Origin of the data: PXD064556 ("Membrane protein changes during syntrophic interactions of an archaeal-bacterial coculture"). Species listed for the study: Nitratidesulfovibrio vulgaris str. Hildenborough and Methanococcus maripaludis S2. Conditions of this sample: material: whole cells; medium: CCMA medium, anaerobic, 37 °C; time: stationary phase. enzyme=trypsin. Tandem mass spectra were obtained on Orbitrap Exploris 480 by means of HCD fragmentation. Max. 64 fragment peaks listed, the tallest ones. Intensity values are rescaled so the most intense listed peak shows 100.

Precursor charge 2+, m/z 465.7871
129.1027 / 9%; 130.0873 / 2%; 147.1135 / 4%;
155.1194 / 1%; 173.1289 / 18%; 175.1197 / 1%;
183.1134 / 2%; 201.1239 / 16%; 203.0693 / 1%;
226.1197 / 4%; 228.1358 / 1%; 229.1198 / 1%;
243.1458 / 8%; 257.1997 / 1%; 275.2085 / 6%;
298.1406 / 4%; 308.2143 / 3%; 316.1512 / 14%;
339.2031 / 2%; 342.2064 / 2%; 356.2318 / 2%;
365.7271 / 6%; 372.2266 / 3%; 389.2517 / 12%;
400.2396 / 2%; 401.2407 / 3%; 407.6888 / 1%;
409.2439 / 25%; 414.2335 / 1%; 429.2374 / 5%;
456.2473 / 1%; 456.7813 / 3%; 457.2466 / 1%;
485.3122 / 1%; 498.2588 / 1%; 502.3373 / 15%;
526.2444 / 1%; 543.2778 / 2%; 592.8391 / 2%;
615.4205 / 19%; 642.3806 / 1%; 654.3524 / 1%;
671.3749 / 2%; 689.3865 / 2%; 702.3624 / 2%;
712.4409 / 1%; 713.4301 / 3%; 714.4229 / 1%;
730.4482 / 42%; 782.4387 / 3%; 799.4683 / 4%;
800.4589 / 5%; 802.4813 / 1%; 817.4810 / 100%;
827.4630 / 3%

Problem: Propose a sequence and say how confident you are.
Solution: ISDLLNKK
Probability correct: 0.99
Lower-ranked matches: none

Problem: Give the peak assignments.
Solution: y1-H2O at 129.1027; y1-NH3 at 130.0873; y1 at 147.1135; a2 at 173.1289; b2-H2O at 183.1134; b2 at 201.1239; int. LN at 228.1358; int. DL at 229.1198; int. NK at 243.1458; y2-H2O at 257.1997; y2 at 275.2085; b3-H2O at 298.1406; y5^2 at 308.2143; b3 at 316.1512; int. DLL at 342.2064; int. LNK at 356.2318; y6^2 at 365.7271; y3-NH3 at 372.2266; y3 at 389.2517; y7-H2O^2 at 400.2396; a4 at 401.2407; y7^2 at 409.2439; b4 at 429.2374; int. DLLN at 456.2473; precursor-H2O^2 at 456.7813; y4-NH3 at 485.3122; y4 at 502.3373; y5 at 615.4205; y6-H2O at 712.4409; y6 at 730.4482; y7-H2O at 799.4683; y7-NH3 at 800.4589; y7 at 817.4810

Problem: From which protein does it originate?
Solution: Conserved hypothetical archaeal protein (MMP0736, Q6LZ93, Methanococcus maripaludis), residues 5 to 12.